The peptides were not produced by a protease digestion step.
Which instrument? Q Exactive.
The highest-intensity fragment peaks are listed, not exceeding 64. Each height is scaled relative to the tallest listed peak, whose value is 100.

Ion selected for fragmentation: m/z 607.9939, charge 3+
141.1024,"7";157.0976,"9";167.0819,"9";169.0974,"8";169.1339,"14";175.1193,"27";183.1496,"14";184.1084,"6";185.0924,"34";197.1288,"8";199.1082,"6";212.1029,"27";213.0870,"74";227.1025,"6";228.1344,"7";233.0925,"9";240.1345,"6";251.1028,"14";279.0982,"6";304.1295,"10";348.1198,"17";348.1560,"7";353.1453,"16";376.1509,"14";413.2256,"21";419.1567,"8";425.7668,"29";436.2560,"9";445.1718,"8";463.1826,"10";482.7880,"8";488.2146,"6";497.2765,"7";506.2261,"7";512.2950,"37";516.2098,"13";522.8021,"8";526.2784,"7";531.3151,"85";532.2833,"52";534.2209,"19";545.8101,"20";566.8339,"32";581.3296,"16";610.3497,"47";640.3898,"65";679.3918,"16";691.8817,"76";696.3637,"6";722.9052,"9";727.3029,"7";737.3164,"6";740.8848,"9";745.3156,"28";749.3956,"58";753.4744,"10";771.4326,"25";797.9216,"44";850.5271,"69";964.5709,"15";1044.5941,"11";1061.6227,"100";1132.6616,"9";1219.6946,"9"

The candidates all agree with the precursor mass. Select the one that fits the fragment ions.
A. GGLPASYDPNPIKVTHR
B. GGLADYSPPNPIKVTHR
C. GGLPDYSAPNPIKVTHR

Option C: GGLPDYSAPNPIKVTHR.

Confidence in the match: 0.99
Fragment matches:
* 141.10 = internal AP-CO
* 169.10 = internal AP
* 175.12 = y1
* 184.11 = internal PN-CO
* 185.09 = internal PD-CO
* 212.10 = internal PN
* 213.09 = internal PD
* 228.13 = b3
* 233.09 = internal YS-H2O
* 251.10 = internal YS
* 279.10 = internal DY
* 376.15 = internal PDY
* 413.23 = y3
* 425.77 = y7++
* 463.18 = internal PDYS
* 482.79 = y8++
* 512.30 = y4
* 522.80 = y9-NH3++
* 531.32 = y9++
* 532.28 = y14+++
* 534.22 = internal PDYSA
* 566.83 = y10++
* 610.35 = y11++
* 640.39 = y5
* 691.88 = y12++
* 696.36 = b14-H2O++
* 740.88 = y13-NH3++
* 749.40 = y13++
* 753.47 = y6
* 797.92 = y14++
* 850.53 = y7
* 964.57 = y8
* 1044.59 = y9-NH3
* 1061.62 = y9
* 1132.66 = y10
* 1219.69 = y11